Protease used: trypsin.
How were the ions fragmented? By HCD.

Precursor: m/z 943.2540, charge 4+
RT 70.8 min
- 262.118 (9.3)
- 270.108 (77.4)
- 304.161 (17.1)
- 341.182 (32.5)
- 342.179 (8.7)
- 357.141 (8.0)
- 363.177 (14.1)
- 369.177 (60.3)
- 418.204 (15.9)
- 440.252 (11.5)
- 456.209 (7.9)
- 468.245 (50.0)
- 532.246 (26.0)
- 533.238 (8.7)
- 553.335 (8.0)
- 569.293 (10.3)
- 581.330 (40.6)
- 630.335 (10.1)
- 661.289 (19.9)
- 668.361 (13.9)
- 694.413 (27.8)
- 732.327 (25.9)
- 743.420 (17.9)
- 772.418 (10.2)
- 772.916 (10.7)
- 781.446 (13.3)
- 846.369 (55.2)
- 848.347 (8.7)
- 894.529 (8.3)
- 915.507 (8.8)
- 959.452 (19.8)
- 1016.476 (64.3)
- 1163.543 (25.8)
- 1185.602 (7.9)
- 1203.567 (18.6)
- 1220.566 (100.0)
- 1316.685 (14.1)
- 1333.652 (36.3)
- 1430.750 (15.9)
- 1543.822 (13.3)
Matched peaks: 262.118 GFG internal; 270.108 PGD internal; 304.161 y2; 342.179 NLN internal; 357.141 SPGD internal; 363.177 PAGH internal; 369.177 PGDV internal; 418.204 y3; 468.245 PGDVV internal; 532.246 y4; 553.335 PVAITA internal; 569.293 b6; 581.330 PGDVVI internal; 661.289 y5; 668.361 b7; 732.327 y6; 781.446 b8; 846.369 y7; 894.529 b9; 959.452 y8; 1016.476 y9; 1163.543 y10; 1220.566 y11; 1333.652 y12
Possible identities:
#1 LSPGDVVIIPAGHPVAITASSNLNLLGFGINAENNER (prob. 0.90)
Modified residues: none
Elemental formula: C166H269N47O53
Theoretical neutral mass: 3768.9799 Da
Explained intensity: 76%
Bond coverage: 15 of 36
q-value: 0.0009